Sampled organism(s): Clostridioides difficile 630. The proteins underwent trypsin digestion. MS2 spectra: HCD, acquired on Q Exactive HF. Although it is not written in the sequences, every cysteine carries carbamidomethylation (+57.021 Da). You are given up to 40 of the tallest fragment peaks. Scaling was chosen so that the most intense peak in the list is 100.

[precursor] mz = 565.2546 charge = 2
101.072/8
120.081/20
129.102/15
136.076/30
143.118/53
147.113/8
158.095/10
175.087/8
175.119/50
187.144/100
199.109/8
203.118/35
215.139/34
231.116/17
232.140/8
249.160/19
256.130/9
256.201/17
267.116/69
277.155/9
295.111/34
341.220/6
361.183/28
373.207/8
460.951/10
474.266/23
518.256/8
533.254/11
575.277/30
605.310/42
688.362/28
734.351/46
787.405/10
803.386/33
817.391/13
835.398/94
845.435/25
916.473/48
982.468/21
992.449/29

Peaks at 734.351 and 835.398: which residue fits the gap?
A gap of 101.047 fits threonine (T), residue mass 101.048.

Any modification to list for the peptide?
Yes. Modification(s): oxidation on M1.

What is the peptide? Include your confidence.
  M[+15.9949]FTEMIADR (near certain)

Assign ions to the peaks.
835.40 [y7]; 267.12 [a2]; 175.12 [y1]; 734.35 [y6]; 605.31 [y5]; 295.11 [b2]; 361.18 [y3]; 474.27 [y4]; 982.47 [y8]; 120.08 [immonium F]; 817.39 [y7-H2O]; 533.25 [parent-CH4SO++]; 158.10 [y1-NH3]
Probable co-eluting peptide: TIIDIGGQDAK, charge 2, m/z 565.81; its peaks: 147.11 [y1]; 215.14 [b2]; 518.26 [y5]; 575.28 [y6]; 688.36 [y7]; 803.39 [y8]; 916.47 [y9]